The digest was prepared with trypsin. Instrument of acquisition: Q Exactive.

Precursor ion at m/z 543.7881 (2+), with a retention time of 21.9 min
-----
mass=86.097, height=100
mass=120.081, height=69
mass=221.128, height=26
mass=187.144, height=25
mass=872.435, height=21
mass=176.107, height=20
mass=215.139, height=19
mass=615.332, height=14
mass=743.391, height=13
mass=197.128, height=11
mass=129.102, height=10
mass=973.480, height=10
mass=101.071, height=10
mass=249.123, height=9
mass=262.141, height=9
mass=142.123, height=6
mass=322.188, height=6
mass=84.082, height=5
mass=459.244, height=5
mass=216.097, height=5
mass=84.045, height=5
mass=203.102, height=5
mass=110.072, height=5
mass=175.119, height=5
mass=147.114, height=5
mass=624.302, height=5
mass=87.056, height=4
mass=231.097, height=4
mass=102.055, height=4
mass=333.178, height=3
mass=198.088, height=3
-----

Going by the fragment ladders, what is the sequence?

The 2+ precursor at m/z 543.7881 corresponds to a neutral mass of 1085.562 Da.

We read the y series from the C-terminus, starting from water plus a proton (19.018):
y1 175.119: +156.101 = R
y2 322.188: +147.069 = F
y3 459.244: +137.056 = H
y? 615.332: +156.088 = possibly R, or G + V
y? 743.391: +128.059 = Q
y? 872.435: +129.044 = E
y? 973.480: +101.045 = T
Mass difference, last y ion to MH+: 113.09 = L/I

Partial sequence: LTEQ[156.088]HFR. Read L as L or I.

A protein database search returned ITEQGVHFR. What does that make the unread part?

GV accounts for the 156.088 gap (calc. 156.090).
Whole peptide: calculated 1085.562 Da, measured 1085.562.

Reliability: very high
Ion assignments: 175.119: y1; 322.188: y2; 459.244: y3; 615.332: y5; 743.391: y6; 872.435: y7; 973.480: y8; 215.139: b2; 197.128: b2-H2O; 187.144: a2; 203.102: internal TE-CO; 231.097: internal TE; 84.045: E-H2O immonium; 86.097: L/I immonium; 101.071: Q immonium; 102.055: E immonium; 110.072: H immonium; 120.081: F immonium